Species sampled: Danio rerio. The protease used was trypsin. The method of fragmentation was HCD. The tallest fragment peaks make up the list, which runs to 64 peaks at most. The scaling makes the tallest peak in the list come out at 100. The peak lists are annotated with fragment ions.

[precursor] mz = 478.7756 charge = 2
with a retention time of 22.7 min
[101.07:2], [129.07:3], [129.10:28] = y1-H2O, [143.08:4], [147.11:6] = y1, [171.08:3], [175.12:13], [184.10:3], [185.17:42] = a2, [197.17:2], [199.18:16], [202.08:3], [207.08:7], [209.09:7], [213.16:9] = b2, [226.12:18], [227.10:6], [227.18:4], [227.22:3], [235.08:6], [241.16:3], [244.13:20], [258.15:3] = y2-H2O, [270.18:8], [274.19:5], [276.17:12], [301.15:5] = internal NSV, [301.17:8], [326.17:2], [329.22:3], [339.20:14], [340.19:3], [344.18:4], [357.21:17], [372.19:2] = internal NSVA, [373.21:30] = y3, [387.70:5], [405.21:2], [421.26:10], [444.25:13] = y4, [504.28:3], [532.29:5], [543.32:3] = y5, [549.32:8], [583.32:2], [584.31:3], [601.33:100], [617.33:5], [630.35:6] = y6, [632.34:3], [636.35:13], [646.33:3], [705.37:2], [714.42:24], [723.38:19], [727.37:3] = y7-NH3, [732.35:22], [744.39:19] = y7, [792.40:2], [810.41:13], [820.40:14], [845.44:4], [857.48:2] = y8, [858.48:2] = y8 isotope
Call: VINSVAPEK (confidence 99%)
PTMs: none
Molecular formula: C42H73N11O14
Theoretical neutral mass: 955.5338 Da
Precursor error: +2.9 ppm
Backbone bonds with an ion: 7 of 8
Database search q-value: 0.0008
Source protein: C-1-tetrahydrofolate synthase, cytoplasmic (mthfd1b, Q7ZVV5)
Position in protein: 113-121
Taxon: Danio rerio
Observed mass: 955.537 Da
Residues the ladder does not order: P7-E8
Likely co-fragmented peptide: M[Oxidation]SSSQFVR/2 at m/z 479.23, with y1 175.12, b2 235.08, y2 274.19, y3 421.26, y4 549.32, y5 636.35, y6 723.38, y7 810.41